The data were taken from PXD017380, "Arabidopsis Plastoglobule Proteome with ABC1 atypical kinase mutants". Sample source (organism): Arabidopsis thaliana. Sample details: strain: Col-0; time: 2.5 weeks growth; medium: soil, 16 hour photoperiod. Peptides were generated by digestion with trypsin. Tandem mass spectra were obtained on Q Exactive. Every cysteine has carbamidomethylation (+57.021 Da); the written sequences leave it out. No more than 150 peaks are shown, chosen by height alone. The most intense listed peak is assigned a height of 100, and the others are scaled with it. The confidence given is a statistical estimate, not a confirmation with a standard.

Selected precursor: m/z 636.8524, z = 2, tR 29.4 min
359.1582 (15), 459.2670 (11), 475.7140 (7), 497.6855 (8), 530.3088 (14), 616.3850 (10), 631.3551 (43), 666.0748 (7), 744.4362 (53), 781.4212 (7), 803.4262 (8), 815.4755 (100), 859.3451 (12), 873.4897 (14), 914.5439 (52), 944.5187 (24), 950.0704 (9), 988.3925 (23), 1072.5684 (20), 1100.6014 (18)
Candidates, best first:
* ATGEVALTAGGGLR [0.99]
PTMs: none
Molecular formula: C53H93N17O19
Theoretical neutral mass: 1271.6834 Da
Mass error: +5.4 ppm
Matched intensity: 67%
Bonds covered: 7 of 13
Neutral mass: 1271.690 Da
Termini: one end was not made by the enzyme
Residues whose order the peaks leave open: A1-T2, G3-E4, G10-R14
Fragment annotation: {"459.27": "y_5", "530.31": "y_6", "631.36": "y_7", "744.44": "y_8", "815.48": "y_9", "914.54": "y_10", "1100.60": "y_12", "359.16": "b_4"}